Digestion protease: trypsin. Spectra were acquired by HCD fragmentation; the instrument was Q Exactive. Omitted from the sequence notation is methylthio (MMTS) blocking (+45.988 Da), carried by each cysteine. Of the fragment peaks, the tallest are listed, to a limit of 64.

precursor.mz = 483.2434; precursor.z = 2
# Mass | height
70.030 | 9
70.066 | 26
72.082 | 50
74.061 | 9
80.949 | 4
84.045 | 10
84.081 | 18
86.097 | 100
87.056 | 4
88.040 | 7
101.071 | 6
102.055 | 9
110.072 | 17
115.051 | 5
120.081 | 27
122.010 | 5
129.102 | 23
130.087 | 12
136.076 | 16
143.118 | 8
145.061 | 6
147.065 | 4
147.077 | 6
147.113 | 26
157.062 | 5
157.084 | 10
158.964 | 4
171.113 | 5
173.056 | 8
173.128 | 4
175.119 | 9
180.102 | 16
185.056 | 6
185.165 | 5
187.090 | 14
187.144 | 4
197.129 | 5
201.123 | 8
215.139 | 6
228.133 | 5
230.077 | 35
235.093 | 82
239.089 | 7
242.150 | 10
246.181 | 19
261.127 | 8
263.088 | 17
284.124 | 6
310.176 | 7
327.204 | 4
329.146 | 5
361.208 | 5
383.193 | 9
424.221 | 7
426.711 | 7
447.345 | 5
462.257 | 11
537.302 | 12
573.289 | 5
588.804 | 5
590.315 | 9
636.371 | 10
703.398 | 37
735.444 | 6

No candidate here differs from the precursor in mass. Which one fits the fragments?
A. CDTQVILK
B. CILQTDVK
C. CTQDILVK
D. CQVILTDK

Option B, CILQTDVK. b and y ions matched to peaks: 1 for A, 7 for B, 2 for C and 1 for D.

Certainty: 0.99
Assignments:
V immonium	72.082
T immonium	74.061
Q-NH3 immonium	84.045
K-NH3 immonium	84.081
L/I immonium	86.097
D immonium	88.040
Q immonium	101.071
a1	122.010
y1-H2O	129.102
y1-NH3	130.087
y1	147.113
a2	235.093
int LQ	242.150
y2	246.181
b2	263.088
y3	361.208
y4	462.257
y5-NH3	573.289
y5	590.315
y6	703.398